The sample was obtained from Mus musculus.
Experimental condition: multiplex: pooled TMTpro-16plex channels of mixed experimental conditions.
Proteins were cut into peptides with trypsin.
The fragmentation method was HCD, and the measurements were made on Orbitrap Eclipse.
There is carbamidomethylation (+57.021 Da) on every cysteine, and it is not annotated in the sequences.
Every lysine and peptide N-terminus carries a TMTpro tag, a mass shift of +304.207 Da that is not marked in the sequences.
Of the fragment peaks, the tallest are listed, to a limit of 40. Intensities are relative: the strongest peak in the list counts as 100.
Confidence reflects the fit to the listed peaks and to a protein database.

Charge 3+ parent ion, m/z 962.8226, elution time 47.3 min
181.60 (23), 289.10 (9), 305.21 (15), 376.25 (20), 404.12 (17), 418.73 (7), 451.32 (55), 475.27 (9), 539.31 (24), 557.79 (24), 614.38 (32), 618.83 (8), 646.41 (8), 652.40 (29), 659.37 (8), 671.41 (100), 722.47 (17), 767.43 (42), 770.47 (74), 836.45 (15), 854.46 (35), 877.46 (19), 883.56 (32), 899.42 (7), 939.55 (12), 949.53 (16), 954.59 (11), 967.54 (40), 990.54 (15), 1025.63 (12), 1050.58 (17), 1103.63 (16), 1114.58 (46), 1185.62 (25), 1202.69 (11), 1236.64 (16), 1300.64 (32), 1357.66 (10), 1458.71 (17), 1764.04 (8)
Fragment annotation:
451.32	y1+
614.38	y2+
671.41	y3+
770.47	y4+
883.56	y5+
954.59	y6+
1025.63	y7+
376.25	b1+
539.31	b2+
652.40	b3+
767.43	b4+
854.46	b5+
967.54	b6+
1114.58	b7+
1185.62	b8+
1300.64	b9+
1357.66	b10+
1458.71	b11+
836.45	b5-H2O+
949.53	b6-H2O+
1050.58	b7-CH4SO+
1236.64	b9-CH4SO+
939.55	a6+
289.10	int CQ
404.12	int CQD
305.21	whole tag
Top candidate: AYIDSLM[Oxidation]ADGTCQDAAIVGYK
Confidence: very high, 99%
PTMs: oxidation on M7 | Chemical formula: C113[13C]14H202N26[15N]4O41S2 | Error: +0.8 ppm | Share of listed intensity explained: 81% | Bonds covered: 18 of 20 | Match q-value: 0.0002 | Cleavage: one end was not made by the enzyme